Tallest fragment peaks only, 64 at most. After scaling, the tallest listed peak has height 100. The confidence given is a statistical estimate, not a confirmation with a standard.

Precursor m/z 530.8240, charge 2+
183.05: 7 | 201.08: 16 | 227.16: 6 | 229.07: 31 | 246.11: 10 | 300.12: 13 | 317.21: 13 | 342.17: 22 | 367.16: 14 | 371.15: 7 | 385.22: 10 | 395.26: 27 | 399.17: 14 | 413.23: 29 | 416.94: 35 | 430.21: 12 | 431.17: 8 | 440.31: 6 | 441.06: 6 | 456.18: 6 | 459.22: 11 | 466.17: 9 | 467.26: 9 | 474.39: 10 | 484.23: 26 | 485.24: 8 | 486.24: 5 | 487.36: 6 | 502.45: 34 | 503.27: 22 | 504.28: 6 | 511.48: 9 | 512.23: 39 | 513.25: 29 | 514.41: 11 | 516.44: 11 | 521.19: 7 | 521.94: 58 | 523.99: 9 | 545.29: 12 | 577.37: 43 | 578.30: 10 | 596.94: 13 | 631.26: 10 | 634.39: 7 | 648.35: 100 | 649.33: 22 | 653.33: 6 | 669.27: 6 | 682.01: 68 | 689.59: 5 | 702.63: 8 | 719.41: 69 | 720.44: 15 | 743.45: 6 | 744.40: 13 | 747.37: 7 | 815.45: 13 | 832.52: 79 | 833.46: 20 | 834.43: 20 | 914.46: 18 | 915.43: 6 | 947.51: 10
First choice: LDLAAFLAVK (0.99)
PTMs: none
Formula: C51H85N11O13
Calculated monoisotopic mass: 1059.6328 Da
Precursor mass error: +0.6 ppm
Bonds covered: 9 of 9
Precursor neutral mass: 1059.633 Da
Cleavage: one end was not made by the enzyme
Residues whose order the peaks leave open: none
Peaks accounted for:
mz,ion
201.08,a2
229.07,b2
246.11,y2
300.12,y3-17
317.21,y3
342.17,b3
385.22,a4
395.26,b4-18
413.23,b4
416.94,y8(2+)
430.21,y4
456.18,a5
466.17,b5-18
474.39,y9(2+)
484.23,b5
485.24,b5 13C
521.94,parent-18(2+)
577.37,y5
578.30,y5 13C
631.26,b6
648.35,y6
649.33,y6 13C
719.41,y7
720.44,y7 13C
744.40,b7
815.45,b8
832.52,y8
833.46,y8 13C
914.46,b9
915.43,b9 13C
947.51,y9

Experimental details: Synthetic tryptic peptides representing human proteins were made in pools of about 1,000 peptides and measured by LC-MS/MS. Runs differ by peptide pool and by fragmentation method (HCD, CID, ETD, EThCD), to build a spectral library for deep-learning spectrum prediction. Conditions of this sample: run type: standard; material: synthetic tryptic peptide pool. Peptides were fragmented with CID and the spectra were recorded on Orbitrap Fusion ETD. Low-resolution MS/MS; allow 0.5 m/z on fragment masses. The sample consists of synthetic peptides.